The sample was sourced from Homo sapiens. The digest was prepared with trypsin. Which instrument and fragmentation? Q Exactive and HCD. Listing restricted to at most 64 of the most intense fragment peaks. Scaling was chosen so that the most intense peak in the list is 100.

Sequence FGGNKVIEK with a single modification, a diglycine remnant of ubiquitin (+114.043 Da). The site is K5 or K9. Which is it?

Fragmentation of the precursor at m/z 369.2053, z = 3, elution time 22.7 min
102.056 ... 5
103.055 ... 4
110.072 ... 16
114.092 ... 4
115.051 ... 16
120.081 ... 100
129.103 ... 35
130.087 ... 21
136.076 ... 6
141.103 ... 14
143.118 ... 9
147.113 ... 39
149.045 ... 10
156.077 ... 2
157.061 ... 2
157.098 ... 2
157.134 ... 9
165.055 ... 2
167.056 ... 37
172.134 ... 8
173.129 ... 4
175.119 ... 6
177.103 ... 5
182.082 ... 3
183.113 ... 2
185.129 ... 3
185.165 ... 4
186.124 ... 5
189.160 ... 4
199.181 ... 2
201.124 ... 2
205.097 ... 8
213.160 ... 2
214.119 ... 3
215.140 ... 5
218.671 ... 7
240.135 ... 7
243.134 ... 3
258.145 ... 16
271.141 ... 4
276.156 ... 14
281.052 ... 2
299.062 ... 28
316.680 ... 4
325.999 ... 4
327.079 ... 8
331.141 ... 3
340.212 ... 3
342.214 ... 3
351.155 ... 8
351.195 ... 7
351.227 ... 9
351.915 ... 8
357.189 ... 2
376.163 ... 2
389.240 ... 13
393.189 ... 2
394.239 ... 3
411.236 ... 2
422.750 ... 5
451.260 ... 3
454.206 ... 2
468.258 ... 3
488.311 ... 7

Judged by y1 at 147.113, y2 at 276.156 and y3 at 389.240, the fit is to K5 and not to K9. The modification is assigned to K5: FGGNK[GG]VIEK.

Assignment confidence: firm
Peak annotations: 147.113 is y1 +K, 276.156 is y2 +E, 389.240 is y3 +I, 488.311 is y4 +V, 422.750 is y6++ +NK[GG], 451.260 is y7++ +G, 205.097 is b2 +FG, 376.163 is b4 +GN, 129.103 is y1-H2O, 130.087 is y1-NH3, 258.145 is y2-H2O, 177.103 is a2, 115.051 is internal GG, 185.165 is internal VI-CO, 213.160 is internal VI, 215.140 is internal IE-CO, 243.134 is internal IE, 342.214 is internal K[GG]V, 357.189 is internal NK[GG], 102.056 is imm(E), 120.081 is imm(F)